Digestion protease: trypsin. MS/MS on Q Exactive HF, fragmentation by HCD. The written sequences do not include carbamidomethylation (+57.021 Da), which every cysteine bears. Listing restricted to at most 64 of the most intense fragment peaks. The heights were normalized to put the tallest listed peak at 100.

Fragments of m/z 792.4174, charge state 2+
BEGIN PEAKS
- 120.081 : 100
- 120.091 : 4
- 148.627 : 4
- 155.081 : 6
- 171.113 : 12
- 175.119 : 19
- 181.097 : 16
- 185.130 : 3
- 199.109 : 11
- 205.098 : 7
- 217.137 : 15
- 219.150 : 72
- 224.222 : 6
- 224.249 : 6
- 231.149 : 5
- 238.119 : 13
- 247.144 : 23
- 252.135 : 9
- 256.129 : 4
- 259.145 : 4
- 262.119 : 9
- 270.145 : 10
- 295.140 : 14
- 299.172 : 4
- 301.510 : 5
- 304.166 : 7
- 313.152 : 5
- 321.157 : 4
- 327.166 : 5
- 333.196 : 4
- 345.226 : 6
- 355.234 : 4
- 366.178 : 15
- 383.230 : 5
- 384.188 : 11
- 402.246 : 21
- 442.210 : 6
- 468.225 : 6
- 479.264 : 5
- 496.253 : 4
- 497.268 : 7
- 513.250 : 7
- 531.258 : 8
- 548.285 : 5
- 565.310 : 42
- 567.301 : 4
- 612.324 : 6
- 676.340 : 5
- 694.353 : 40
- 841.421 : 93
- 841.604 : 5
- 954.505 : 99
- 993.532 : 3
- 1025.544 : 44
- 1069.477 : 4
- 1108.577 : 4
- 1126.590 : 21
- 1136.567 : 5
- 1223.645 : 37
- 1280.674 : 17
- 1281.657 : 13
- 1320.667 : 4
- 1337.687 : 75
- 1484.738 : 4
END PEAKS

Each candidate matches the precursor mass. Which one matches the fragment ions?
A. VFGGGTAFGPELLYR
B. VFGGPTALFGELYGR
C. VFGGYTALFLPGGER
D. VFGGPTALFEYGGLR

VFGGPTALFEYGGLR, labeled D. Matching b and y ions: 8 for A, 13 for B, 8 for C and 15 for D.

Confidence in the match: near certain, 99%
Peak identities: y1 at 175.119; y3 at 345.226; y4 at 402.246; y5 at 565.310; y6 at 694.353; y7 at 841.421; y8 at 954.505; y9 at 1025.544; y10 at 1126.590; y11 at 1223.645; y11^2 at 612.324; y12 at 1280.674; y13 at 1337.687; b2 at 247.144; b3 at 304.166; y5-NH3 at 548.285; y6-H2O at 676.340; y10-H2O at 1108.577; y13-NH3 at 1320.667; a2 at 219.150; int GP at 155.081; int GL at 171.113; int PT-H2O at 181.097; int AL at 185.130; int PT at 199.109; int FG at 205.098; int GPT-H2O at 238.119; int PTA-H2O at 252.135; int GPT at 256.129; int FGG at 262.119; int PTA at 270.145; int GGPT at 313.152; int GPTA at 327.166; int PTAL at 383.230; F immonium at 120.081